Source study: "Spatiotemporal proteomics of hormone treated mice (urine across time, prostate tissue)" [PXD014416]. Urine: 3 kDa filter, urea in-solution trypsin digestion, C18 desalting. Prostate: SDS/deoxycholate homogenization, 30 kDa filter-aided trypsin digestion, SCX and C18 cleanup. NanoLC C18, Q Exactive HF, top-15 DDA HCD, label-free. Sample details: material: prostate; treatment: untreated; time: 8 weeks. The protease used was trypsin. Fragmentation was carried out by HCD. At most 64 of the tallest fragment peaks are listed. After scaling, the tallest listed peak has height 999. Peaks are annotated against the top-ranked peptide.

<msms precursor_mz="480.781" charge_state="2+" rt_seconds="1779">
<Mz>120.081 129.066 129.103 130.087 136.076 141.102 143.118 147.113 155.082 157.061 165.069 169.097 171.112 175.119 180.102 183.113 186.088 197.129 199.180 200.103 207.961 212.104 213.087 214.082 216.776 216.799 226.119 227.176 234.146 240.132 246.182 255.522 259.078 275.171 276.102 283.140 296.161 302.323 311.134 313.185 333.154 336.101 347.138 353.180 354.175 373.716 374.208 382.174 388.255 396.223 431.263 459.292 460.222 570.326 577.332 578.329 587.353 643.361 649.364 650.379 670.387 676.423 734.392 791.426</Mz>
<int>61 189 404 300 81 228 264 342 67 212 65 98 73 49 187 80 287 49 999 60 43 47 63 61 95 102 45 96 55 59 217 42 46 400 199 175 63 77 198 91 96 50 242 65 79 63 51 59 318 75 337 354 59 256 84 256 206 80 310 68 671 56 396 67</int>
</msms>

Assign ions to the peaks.
147.113 -> y(1)+ +K; 275.171 -> y(3)+ +GA; 388.255 -> y(4)+ +L; 459.292 -> y(5)+ +A; 587.353 -> y(6)+ +Q; 734.392 -> y(7)+ +M(ox); 227.176 -> b(2)+ +LI; 374.208 -> b(3)+ +M(ox); 129.103 -> y(1)-H2O+; 130.087 -> y(1)-NH3+; 570.326 -> y(6)-NH3+; 670.387 -> y(7)-CH4SO+; 199.180 -> a(2)+; 313.185 -> internal QAL; 347.138 -> internal M(ox)QA; 460.222 -> internal IM(ox)QA

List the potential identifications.
LIM(ox)QALGAK (99%)

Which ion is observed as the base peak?
m/z 199.180 corresponds to a(2)+, i.e. the first 2 residues (LI), charge 1+, minus CO.

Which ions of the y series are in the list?
y1, y3, y4, y5, y6 and y7.